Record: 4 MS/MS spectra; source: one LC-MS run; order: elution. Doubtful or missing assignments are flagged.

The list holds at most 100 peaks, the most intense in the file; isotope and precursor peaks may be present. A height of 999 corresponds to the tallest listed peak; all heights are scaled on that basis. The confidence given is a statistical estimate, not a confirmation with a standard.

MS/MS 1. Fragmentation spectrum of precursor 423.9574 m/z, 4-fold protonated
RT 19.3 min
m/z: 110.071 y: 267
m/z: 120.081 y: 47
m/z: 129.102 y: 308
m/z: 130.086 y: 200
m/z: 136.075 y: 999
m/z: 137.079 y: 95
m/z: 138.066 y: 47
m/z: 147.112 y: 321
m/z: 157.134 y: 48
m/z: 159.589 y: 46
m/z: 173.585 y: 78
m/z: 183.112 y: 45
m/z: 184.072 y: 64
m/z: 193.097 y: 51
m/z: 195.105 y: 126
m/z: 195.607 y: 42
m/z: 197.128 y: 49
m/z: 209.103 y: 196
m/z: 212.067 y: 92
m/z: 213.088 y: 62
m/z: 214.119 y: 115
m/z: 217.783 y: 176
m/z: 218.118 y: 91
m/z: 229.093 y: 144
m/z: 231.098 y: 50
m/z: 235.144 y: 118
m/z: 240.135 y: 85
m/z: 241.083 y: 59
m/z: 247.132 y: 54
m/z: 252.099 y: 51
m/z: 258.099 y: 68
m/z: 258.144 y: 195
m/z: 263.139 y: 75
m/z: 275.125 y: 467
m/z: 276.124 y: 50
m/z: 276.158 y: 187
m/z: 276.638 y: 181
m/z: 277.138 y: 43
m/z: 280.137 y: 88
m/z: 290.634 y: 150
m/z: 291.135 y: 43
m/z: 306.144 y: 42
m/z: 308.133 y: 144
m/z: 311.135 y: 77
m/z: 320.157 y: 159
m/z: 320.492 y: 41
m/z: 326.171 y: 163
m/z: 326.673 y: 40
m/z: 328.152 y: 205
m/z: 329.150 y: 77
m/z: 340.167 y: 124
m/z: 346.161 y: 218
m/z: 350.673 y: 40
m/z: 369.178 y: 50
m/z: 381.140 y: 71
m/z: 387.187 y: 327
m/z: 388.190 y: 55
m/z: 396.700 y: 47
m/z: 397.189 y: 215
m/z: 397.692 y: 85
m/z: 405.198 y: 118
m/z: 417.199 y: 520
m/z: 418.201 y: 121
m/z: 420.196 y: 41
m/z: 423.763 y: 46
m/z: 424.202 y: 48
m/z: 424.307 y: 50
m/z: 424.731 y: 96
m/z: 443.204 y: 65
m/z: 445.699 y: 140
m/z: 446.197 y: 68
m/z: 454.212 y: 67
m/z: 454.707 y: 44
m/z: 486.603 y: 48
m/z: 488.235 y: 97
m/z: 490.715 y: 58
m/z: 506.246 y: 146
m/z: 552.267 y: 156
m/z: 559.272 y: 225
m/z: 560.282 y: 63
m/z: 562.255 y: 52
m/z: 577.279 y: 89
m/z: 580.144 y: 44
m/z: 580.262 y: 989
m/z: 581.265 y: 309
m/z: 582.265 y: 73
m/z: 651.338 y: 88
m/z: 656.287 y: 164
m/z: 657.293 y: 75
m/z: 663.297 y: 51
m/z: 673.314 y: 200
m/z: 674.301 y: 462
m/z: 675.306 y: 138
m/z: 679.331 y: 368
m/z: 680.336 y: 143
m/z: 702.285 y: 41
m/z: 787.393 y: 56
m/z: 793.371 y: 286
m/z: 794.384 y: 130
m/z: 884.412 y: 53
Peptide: none found

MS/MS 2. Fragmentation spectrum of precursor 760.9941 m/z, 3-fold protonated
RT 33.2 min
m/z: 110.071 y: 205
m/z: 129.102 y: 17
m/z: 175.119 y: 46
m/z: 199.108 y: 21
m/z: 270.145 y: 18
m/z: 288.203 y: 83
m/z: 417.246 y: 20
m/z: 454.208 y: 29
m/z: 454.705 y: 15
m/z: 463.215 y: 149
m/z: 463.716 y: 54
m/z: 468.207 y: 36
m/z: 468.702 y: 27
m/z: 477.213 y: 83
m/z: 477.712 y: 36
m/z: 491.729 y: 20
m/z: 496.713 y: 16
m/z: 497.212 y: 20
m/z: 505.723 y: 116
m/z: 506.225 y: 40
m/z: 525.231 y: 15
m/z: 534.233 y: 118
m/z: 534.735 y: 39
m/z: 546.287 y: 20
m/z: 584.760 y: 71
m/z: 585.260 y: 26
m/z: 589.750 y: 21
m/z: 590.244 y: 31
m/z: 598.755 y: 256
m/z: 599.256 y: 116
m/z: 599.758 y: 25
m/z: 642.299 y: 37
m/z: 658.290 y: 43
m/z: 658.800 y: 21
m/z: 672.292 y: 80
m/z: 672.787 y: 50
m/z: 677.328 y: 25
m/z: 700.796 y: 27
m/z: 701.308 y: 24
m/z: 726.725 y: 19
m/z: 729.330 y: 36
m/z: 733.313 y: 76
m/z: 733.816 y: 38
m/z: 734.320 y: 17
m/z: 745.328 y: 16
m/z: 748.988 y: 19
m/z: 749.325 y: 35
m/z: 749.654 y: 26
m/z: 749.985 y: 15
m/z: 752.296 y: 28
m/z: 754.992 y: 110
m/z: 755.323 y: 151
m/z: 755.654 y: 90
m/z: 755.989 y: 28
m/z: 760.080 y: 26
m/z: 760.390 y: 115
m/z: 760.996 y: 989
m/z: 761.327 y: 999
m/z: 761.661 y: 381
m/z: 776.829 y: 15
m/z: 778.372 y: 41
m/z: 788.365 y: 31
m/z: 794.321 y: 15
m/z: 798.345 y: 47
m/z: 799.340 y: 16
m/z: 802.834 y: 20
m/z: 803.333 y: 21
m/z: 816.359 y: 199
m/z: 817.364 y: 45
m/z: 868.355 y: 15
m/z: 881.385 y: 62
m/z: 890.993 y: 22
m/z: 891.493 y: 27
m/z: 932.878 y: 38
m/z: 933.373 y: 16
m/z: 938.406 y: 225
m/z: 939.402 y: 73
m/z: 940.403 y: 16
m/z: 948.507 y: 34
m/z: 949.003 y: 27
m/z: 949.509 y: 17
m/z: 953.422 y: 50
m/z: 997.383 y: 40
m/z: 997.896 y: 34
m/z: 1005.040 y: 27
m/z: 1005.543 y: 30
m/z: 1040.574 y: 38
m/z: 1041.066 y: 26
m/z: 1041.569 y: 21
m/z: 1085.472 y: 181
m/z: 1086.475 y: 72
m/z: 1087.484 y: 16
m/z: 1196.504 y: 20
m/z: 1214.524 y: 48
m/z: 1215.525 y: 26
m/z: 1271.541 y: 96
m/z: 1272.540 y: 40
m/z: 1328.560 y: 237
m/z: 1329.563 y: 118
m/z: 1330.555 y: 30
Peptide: NQRNESSHGGEFGCTMEELR (confidence 0.99)
PTMs: none
Precursor error: -1.9 ppm
Ions assigned: 110.07 (immonium H); 175.12 (y1+); 288.20 (y2+); 417.25 (y3+); 468.21 (b8-H2O++); 468.70 (b8-NH3++); 477.21 (b8++); 477.71 (b8++ isotope); 496.71 (b9-H2O++); 497.21 (b9-NH3++); 505.72 (b9++); 506.23 (b9++ isotope); 525.23 (b10-H2O++); 534.23 (b10++); 534.74 (b10++ isotope); 546.29 (y4+); 589.75 (b11-H2O++); 590.24 (b11-NH3++); 598.76 (b11++); 599.26 (b11++ isotope); 599.76 (b11++ 2nd isotope); 642.30 (b5+); 672.29 (b12++); 677.33 (y5+); 700.80 (b13++); 729.33 (b6+); 733.31 (y13++); 733.82 (y13++ isotope); 734.32 (y13++ 2nd isotope); 752.30 (b14++); 754.99 (parent-H2O+++); 755.32 (parent-H2O+++ isotope); 755.65 (parent-H2O+++ 2nd isotope); 755.99 (parent-H2O+++ 3rd isotope); 761.00 (parent+++); 761.33 (parent+++ isotope); 761.66 (parent+++ 2nd isotope); 776.83 (y14++); 778.37 (y6+); 788.37 (a7+); 794.32 (b15-NH3++); 798.35 (b7-H2O+); 802.83 (b15++); 803.33 (b15++ isotope); 816.36 (b7+); 817.36 (b7+ isotope); 868.36 (b16++); 881.39 (y7+); 932.88 (b17++); 933.37 (b17++ isotope); 938.41 (y8+); 939.40 (y8+ isotope); 940.40 (y8+ 2nd isotope); 953.42 (b8+); 997.38 (b18++); 1085.47 (y9+); 1086.48 (y9+ isotope); 1087.48 (y9+ 2nd isotope); 1196.50 (b11+); 1214.52 (y10+); 1215.53 (y10+ isotope); 1271.54 (y11+); 1272.54 (y11+ isotope); 1328.56 (y12+); 1329.56 (y12+ isotope); 1330.56 (y12+ 2nd isotope)

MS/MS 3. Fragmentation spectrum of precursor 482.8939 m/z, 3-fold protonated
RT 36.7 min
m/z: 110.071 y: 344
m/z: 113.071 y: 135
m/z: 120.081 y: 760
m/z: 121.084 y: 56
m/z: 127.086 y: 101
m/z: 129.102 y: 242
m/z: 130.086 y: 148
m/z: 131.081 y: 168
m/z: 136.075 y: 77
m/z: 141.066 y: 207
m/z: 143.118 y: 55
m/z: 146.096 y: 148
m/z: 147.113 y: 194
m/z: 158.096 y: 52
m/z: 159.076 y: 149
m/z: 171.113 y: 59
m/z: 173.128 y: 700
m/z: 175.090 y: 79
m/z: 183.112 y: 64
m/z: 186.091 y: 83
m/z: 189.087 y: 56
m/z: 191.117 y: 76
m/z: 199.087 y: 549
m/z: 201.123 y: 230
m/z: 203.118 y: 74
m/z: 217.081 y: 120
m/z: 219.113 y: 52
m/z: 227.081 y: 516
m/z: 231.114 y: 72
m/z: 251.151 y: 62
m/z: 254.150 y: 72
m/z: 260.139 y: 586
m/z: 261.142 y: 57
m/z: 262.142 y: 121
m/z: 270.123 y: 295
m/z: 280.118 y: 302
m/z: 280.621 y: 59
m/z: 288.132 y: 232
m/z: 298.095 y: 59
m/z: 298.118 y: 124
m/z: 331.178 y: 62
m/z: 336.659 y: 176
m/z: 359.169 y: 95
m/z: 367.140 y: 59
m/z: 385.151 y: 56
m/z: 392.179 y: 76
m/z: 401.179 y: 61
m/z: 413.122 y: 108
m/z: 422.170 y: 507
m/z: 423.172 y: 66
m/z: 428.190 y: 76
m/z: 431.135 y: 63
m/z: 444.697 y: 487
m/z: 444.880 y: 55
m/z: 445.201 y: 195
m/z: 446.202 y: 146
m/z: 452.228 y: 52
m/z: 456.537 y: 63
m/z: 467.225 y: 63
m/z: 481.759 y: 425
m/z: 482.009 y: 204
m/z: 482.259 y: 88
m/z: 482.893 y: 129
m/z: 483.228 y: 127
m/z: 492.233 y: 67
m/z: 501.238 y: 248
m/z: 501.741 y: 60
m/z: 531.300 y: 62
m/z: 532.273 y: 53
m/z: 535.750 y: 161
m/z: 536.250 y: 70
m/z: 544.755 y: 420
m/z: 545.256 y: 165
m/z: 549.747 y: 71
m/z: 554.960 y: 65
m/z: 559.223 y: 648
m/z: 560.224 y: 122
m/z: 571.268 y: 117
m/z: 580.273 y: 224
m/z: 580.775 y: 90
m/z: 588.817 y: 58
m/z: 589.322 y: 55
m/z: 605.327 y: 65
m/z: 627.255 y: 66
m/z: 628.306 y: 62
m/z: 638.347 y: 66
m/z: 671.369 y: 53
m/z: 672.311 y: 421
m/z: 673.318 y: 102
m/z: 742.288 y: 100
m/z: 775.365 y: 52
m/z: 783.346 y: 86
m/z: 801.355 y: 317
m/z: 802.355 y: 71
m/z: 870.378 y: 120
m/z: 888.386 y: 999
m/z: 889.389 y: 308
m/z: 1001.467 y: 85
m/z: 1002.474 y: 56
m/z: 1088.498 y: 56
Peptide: none found

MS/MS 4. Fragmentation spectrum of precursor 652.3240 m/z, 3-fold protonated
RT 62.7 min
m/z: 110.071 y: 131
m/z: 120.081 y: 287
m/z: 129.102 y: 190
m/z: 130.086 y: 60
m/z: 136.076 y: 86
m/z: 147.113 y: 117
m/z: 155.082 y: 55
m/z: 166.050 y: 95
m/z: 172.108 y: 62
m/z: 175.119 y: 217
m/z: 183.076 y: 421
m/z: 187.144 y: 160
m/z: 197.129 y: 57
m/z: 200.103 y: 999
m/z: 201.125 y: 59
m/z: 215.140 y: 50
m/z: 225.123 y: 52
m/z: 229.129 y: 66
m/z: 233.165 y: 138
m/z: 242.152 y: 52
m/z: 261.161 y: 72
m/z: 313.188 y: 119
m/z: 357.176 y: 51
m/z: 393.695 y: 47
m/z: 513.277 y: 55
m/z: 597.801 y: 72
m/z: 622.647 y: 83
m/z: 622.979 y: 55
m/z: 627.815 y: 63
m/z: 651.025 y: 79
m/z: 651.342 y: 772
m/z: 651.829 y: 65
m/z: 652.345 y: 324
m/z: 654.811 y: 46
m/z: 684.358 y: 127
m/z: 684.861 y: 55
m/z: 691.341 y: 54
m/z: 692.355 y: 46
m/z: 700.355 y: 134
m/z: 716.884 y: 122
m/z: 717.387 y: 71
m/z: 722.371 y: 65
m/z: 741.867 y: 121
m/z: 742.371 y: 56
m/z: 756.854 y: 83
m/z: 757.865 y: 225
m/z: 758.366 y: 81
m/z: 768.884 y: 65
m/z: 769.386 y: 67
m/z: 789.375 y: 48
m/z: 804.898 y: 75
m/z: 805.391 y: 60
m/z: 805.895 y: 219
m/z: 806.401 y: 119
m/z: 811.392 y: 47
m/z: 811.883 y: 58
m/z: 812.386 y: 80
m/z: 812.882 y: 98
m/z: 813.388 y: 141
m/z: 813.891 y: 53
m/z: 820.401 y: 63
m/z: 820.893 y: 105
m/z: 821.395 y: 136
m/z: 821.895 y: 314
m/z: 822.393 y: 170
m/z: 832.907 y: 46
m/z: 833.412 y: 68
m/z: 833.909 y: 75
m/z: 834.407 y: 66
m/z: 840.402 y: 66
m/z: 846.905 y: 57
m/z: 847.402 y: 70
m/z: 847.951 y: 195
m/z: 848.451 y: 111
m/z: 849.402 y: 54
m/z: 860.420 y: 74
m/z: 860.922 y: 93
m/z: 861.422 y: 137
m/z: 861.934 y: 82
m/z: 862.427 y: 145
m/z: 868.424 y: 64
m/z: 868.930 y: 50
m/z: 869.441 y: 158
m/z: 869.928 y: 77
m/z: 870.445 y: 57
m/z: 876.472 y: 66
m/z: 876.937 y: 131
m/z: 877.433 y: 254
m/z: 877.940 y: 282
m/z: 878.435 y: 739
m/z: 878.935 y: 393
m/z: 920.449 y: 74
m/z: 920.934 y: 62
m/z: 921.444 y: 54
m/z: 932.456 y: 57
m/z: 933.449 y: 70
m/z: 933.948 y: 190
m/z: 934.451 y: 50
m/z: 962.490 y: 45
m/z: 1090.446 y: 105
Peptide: QALQDLLSEYM(+31.99)NNAGKK (confidence 0.35); alternatively none of these (confidence 0.65)
Ions assigned: 129.10 (y1-H2O+); 130.09 (y1-NH3+); 136.08 (immonium Y); 147.11 (y1+); 172.11 (a2+); 183.08 (b2-NH3+); 200.10 (b2+); 313.19 (b3+); 357.18 (internal-LQD); 691.34 (y12-H2O++); 700.36 (y12++); 757.87 (y13++); 758.37 (y13++ isotope); 812.88 (y14-H2O++); 813.39 (y14-NH3++); 813.89 (y14-NH3++ isotope); 821.90 (y14++); 822.39 (y14++ isotope); 869.44 (y15-H2O++); 869.93 (y15-NH3++); 878.44 (y15++); 878.94 (y15++ isotope)

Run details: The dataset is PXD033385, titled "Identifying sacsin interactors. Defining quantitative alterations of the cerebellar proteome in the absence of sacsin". Species in the dataset: Homo sapiens and Mus musculus. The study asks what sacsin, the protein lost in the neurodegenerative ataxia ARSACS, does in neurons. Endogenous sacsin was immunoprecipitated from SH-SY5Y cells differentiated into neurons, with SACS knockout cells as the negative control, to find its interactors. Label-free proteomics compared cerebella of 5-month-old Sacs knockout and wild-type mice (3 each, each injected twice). Experimental condition: strain: C57BL/6; material: cerebellum; genotype: wild type; extract: whole tissue lysate (8 M urea); method: Orbitrap Exploris 480. Cleavage enzyme: trypsin. These are HCD spectra.